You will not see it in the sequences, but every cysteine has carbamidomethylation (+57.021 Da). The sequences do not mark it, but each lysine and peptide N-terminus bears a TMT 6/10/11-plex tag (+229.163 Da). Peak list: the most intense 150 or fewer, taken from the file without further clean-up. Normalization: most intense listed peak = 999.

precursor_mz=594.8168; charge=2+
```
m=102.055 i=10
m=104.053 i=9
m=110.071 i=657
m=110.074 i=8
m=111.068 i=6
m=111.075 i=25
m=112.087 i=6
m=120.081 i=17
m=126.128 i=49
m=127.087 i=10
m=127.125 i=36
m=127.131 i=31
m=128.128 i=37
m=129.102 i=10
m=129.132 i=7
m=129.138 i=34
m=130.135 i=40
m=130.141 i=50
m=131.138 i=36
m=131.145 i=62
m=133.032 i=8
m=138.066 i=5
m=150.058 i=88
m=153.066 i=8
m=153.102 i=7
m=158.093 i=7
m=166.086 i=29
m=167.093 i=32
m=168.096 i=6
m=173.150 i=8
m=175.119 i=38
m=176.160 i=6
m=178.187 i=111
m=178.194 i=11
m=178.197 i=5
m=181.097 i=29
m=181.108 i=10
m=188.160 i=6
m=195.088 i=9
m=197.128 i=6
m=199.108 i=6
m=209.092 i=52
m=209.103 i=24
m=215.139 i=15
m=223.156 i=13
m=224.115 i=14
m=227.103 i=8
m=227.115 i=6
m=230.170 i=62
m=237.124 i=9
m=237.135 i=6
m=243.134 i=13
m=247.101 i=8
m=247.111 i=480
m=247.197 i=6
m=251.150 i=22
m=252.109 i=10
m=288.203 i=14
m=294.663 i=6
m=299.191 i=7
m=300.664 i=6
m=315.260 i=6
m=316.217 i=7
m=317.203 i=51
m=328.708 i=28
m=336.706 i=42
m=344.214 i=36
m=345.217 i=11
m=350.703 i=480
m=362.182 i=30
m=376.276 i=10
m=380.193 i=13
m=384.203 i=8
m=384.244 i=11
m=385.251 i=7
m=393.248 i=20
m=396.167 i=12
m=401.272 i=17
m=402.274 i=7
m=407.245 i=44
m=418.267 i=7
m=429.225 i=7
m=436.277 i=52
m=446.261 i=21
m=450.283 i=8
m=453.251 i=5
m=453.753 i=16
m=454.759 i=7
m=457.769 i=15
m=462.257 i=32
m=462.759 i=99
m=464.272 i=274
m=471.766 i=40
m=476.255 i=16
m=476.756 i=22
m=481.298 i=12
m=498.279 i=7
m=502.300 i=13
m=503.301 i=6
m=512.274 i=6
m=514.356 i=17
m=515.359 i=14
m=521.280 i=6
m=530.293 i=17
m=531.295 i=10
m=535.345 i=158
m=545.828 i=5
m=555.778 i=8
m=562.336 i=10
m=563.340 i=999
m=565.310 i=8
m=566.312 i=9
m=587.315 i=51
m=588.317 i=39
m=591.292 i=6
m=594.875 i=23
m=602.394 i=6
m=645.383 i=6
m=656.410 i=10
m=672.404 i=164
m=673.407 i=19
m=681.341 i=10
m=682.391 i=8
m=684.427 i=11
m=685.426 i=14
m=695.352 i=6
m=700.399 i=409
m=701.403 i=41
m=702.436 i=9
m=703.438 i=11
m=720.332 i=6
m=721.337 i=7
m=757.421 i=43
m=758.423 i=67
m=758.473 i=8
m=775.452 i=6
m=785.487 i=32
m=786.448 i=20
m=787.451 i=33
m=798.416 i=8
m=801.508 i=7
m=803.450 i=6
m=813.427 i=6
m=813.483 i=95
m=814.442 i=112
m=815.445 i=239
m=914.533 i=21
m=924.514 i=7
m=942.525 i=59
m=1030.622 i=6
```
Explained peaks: y_1+ at 150.058, y_2+ at 247.111, b_1+ at 317.203, b_2+ at 464.272, b_3+ at 563.340, b_4+ at 700.399, b_4++ at 350.703, b_5+ at 813.483, b_5++ at 407.245, b_6+ at 942.525, b_6++ at 471.766, b_2-H2O+ at 446.261, b_4-H2O+ at 682.391, b_6-H2O+ at 924.514, b_6-H2O++ at 462.759, a_2+ at 436.277, a_3+ at 535.345, a_4+ at 672.404, a_5+ at 785.487, a_6+ at 914.533, int EP-CO at 199.108, int EP-H2O at 209.092, int LE-CO at 215.139, int HL-CO at 223.156, int EP at 227.103, int VH at 237.135, int LE at 243.134, int HL at 251.150, int HLE-H2O at 362.182, int HLE at 380.193, int FVH at 384.203, immonium E at 102.055, immonium M at 104.053, immonium H at 110.071, immonium F at 120.081, intact tag at 230.170, reporter ion at 126.128, reporter ion at 127.125, reporter ion at 127.131, reporter ion at 128.128, reporter ion at 129.132, reporter ion at 129.138, reporter ion at 130.135, reporter ion at 130.141, reporter ion at 131.138, reporter ion at 131.145, immonium H isotope at 111.075, a_4+ isotope at 673.407, b_4+ isotope at 701.403
Possible identities:
#1 SFVHLEPM (99%)
Molecular formula: C52[13C]4H86N11[15N]O14S | Precursor mass error: -1.8 ppm | Protein match: Alpha-2-macroglobulin (A2M, P01023) | Location: 457-464 | Taxon: Homo sapiens | Specificity: one end was not made by the enzyme | Stretches of unproven order: none

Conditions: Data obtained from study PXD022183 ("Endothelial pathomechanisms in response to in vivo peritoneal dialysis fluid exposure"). Material from Homo sapiens was analysed. The proteins underwent trypsin digestion. Acquisition details: instrument Q Exactive, fragmentation HCD.